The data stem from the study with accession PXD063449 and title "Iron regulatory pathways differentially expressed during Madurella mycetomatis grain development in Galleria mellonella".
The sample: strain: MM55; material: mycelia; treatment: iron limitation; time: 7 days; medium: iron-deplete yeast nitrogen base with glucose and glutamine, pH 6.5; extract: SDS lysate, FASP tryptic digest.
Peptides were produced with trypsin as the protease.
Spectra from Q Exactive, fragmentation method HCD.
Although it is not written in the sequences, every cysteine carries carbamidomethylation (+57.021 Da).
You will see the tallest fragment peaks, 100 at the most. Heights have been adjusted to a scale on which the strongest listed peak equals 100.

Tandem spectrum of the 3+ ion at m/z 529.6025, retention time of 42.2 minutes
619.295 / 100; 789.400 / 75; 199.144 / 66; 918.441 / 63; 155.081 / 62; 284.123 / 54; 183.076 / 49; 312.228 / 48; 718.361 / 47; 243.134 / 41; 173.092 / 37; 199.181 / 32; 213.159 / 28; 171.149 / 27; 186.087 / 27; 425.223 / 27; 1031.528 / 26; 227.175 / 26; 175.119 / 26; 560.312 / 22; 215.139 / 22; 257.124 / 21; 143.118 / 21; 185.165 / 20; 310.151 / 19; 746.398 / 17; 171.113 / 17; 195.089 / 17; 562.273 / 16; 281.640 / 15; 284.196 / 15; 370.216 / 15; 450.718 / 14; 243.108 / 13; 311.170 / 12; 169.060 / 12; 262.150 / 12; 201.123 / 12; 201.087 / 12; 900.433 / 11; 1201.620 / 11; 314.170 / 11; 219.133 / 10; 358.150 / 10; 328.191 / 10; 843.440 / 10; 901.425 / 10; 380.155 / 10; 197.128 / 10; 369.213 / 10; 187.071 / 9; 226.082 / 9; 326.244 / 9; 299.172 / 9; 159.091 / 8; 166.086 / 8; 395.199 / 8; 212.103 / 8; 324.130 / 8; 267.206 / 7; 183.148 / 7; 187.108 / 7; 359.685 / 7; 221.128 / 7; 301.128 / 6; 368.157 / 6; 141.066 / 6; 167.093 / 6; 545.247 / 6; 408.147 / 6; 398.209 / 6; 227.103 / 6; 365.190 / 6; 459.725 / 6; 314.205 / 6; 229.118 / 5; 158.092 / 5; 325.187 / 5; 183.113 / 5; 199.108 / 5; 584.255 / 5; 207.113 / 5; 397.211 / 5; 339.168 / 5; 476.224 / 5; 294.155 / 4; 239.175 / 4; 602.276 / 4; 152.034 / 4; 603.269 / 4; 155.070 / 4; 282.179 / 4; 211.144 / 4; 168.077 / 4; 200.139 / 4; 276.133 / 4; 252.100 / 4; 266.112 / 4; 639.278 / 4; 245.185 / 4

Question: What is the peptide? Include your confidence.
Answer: EAGQGLLEAVGHYSR [firm]

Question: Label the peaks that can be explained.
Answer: y1 (175.119) | y2 (262.150) | y4 (562.273) | y4²⁺ (281.640) | y5 (619.295) | y5²⁺ (310.151) | y6 (718.361) | y6²⁺ (359.685) | y7 (789.400) | y7²⁺ (395.199) | y8 (918.441) | y8²⁺ (459.725) | y9 (1031.528) | b2 (201.087) | y1-NH3 (158.092) | y4-NH3 (545.247) | y8-H2O (900.433) | y8-H2O²⁺ (450.718) | b2-H2O (183.076) | b4-H2O (368.157) | a2 (173.092) | internal-GQG (243.108) | internal-AGQ (257.124) | internal-GLL (284.196) | internal-VGH (294.155) | internal-QGL (299.172) | internal-LEA (314.170) | internal-GHY (358.150) | internal-AVGH (365.190)

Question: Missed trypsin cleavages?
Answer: No missed sites.